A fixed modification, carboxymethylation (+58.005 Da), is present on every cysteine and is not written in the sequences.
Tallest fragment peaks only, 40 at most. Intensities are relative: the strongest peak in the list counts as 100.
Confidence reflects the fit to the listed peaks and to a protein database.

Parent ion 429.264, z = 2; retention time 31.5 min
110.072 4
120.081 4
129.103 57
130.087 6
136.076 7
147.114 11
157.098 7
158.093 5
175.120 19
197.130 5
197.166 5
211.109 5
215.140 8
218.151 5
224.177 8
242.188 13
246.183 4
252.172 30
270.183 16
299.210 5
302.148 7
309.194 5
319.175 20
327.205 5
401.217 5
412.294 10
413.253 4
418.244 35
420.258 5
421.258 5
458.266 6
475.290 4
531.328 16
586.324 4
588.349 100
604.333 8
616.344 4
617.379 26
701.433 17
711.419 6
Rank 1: [Formyl]-KLGLVGSR (very likely, 85%) / other (long shot, 15%)
Calculated monoisotopic mass: 856.5131 Da
Intensity explained: 71%
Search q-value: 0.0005
Precursor neutral mass: 856.513 Da
Residues the ladder does not order: G6-S7
Interpreted peaks: {"175.12": "y1 +R", "319.18": "y3 +GS", "418.24": "y4 +V", "531.33": "y5 +L", "588.35": "y6 +G", "701.43": "y7 +L", "157.10": "b1 +[Formyl]-K", "270.18": "b2 +L", "327.21": "b3 +G", "158.09": "y1-NH3", "302.15": "y3-NH3", "401.22": "y4-NH3", "252.17": "b2-H2O", "309.19": "b3-H2O", "129.10": "a1", "242.19": "a2", "299.21": "a3", "420.26": "parent-H2O²⁺"}

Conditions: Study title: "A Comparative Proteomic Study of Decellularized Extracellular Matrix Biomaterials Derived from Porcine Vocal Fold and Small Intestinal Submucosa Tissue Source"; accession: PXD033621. The sample was obtained from Sus scrofa. Conditions of this sample: material: vocal fold; treatment: decellularized. The proteins underwent trypsin digestion. Note that the instrument was Orbitrap Fusion.